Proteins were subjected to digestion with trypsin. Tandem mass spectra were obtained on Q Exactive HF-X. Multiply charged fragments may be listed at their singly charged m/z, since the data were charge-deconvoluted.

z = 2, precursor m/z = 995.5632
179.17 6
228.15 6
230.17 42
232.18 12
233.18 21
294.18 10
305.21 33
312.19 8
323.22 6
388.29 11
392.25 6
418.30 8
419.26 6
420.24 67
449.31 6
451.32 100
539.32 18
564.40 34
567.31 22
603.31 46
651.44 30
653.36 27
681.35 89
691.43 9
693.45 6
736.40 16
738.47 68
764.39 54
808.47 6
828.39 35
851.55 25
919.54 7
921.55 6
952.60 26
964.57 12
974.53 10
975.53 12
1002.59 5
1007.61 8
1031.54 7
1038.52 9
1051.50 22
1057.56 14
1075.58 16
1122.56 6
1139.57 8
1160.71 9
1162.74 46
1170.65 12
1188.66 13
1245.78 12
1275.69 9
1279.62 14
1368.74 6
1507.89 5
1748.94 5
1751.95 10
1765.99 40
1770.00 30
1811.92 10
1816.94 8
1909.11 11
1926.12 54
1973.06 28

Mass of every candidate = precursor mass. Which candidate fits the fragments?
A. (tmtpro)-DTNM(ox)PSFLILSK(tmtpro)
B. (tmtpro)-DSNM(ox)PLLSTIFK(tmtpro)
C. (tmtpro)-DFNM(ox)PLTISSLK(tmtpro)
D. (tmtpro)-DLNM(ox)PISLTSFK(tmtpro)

(tmtpro)-DFNM(ox)PLTISSLK(tmtpro), labeled C. b and y ions with a match: 3 for A, 2 for B, 13 for C and 2 for D.

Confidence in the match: 0.99
What each peak is:
451.32	y1
564.40	y2
651.44	y3
738.47	y4
851.55	y5
952.60	y6
1162.74	y8
420.24	b1
567.31	b2
681.35	b3
828.39	b4
1038.52	b6
1139.57	b7
1245.78	y9-CH4SO
764.39	b4-CH4SO
974.53	b6-CH4SO
1075.58	b7-CH4SO
1122.56	b7-NH3
1188.66	b8-CH4SO
1275.69	b9-CH4SO
392.25	a1
539.32	a2
653.36	a3
294.18	int(PLT-H2O)
312.19	int(PLT)
305.21	cleaved tag
975.53	b6-CH4SO iso1